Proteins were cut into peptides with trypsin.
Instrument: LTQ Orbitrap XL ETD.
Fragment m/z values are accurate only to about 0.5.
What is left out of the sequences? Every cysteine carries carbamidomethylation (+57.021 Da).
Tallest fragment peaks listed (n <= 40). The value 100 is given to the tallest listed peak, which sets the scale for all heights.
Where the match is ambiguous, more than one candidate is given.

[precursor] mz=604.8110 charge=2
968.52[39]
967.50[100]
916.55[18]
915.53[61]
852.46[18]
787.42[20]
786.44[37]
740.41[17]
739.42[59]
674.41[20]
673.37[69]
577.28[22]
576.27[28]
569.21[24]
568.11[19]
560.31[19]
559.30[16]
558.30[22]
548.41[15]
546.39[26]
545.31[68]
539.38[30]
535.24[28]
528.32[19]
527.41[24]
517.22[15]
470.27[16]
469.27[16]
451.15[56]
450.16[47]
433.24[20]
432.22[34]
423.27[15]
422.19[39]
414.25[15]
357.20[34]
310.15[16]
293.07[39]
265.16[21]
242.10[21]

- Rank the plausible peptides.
  IQDISLNDYK [0.99]

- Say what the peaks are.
  310.15 (y2+); 739.42 (y6+); 852.46 (y7+); 967.50 (y8+); 548.41 (y9++); 242.10 (b2+); 357.20 (b3+); 470.27 (b4+); 740.41 (y6+ iso1); 968.52 (y8+ iso1)